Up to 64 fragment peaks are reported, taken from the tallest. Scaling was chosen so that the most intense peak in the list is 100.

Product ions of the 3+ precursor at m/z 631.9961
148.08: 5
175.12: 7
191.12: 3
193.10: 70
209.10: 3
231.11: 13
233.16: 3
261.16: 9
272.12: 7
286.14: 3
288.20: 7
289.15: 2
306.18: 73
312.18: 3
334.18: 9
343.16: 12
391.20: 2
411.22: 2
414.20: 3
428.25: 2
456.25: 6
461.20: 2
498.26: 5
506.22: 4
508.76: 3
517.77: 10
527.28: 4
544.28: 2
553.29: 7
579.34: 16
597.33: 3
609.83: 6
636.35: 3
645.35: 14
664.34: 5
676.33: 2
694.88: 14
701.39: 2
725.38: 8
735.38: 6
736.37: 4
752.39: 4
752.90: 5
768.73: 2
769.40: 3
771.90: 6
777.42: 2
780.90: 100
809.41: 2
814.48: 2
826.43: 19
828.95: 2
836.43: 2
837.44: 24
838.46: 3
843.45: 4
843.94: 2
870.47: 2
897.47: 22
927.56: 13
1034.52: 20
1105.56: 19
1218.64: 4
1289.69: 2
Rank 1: [Carbamidomethyl]-YLGDVAIAHATGAVWHR [0.80]
Precursor neutral mass: 1892.966 Da
Peak assignments: y15++ (780.90), a2+ (306.18), a1+ (193.10), y16++ (837.44), y8+ (897.47), y9+ (1034.52), y7+ (826.43), y10+ (1105.56), y12++ (645.35), y13++ (694.88), GDVA internal (343.16), y9++ (517.77), b2+ (334.18), y6+ (725.38), y10++ (553.29), GDV internal (272.12), y1+ (175.12), y15-H2O++ (771.90), y11++ (609.83), y3+ (498.26), y14++ 13C (752.90), y14++ (752.39), y11+ (1218.64), b4+ (506.22), LGD internal (286.14), y9-H2O++ (508.76), y4+ (597.33), y2+ (312.18), y12-H2O++ (636.35), AH internal (209.10), y10-H2O++ (544.28), y12+ (1289.69), b6+ (676.33), y7-NH3+ (809.41), b3+ (391.20)

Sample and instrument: Species: Arabidopsis thaliana. Digestion was done with trypsin.